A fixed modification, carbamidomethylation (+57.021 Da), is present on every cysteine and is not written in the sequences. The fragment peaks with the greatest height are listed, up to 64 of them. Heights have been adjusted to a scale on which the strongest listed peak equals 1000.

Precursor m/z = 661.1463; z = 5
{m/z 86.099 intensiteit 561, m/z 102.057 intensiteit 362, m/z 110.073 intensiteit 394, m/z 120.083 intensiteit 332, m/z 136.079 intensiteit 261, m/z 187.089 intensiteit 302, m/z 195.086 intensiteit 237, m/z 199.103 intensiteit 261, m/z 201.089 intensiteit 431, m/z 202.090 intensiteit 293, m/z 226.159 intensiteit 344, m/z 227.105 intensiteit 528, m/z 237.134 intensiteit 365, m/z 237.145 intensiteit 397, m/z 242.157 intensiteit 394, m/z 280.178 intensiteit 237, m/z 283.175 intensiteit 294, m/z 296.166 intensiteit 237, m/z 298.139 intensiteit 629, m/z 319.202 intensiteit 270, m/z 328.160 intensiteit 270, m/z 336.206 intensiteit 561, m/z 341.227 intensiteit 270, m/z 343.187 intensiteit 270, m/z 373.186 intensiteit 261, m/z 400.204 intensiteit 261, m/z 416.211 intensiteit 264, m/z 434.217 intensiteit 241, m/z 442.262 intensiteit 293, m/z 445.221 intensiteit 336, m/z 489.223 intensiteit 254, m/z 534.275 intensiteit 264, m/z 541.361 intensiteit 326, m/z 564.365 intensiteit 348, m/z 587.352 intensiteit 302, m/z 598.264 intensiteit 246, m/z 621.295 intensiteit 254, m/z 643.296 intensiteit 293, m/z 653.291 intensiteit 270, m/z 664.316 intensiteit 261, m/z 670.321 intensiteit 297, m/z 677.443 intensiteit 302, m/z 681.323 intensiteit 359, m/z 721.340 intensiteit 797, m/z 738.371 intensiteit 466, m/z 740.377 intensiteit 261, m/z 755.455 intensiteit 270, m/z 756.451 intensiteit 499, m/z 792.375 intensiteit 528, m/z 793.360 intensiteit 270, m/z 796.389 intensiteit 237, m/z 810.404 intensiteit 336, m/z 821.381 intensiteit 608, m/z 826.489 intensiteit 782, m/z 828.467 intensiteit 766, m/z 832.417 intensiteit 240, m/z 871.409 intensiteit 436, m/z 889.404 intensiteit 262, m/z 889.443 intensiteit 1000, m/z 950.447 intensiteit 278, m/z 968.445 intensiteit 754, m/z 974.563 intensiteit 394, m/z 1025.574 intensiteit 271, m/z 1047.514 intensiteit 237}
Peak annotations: {"319.202": "y3", "434.217": "y4", "664.316": "y6", "721.340": "y7", "792.375": "y8", "889.443": "y9", "445.221": "y9^2", "237.134": "b2", "336.206": "b3", "681.323": "b6", "968.445": "b9", "416.211": "y4-H2O", "871.409": "y9-H2O", "534.275": "b5-H2O", "821.381": "b8-H2O", "283.175": "GPK internal", "298.139": "PEA internal", "86.099": "Imm-L/I", "110.073": "Imm-H"}
Leading candidate: VHVSEEGTEPEAMLQVLGPKPALPAGTEDTAK (prob. 90%)
Elemental formula: C143H233N37O50S
Theoretical neutral mass: 3300.6548 Da
Share of listed intensity explained: 38%
Bond coverage: 10 of 31
Protein match: Gelsolin (GSN, P06396)

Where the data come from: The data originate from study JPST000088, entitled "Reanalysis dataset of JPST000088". Taxonomy: Homo sapiens. The sample was digested using trypsin. Analysis was carried out on TripleTOF 5600.